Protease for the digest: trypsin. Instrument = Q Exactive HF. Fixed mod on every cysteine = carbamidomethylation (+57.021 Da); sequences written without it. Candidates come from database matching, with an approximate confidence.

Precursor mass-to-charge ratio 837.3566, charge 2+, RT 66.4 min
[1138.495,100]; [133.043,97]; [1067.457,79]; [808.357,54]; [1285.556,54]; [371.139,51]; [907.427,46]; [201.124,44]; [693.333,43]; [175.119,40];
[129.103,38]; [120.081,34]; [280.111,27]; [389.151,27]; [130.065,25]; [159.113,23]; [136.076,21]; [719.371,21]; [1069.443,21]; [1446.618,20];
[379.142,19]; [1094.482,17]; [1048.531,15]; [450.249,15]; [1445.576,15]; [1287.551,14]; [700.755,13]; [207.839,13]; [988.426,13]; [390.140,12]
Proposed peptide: EVCFACVDNEQFR [firm, 99%]
Modified residues: only the fixed ones
Elemental formula: C70H104N20O24S2
Calculated mass: 1672.6974 Da
Matched intensity: 71%
Bond coverage: 9 of 12
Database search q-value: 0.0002
Stretches of unproven order: E1-V2, N9-E10, Q11-F12
Fragment annotation:
- 175.119: y1
- 450.249: y3
- 693.333: y5
- 808.357: y6
- 907.427: y7
- 1067.457: y8
- 1138.495: y9
- 1285.556: y10
- 1445.576: y11
- 389.151: b3
- 371.139: b3-H2O
- 201.124: a2
- 379.142: int CFA
- 120.081: immonium F
- 133.043: immonium C(cam)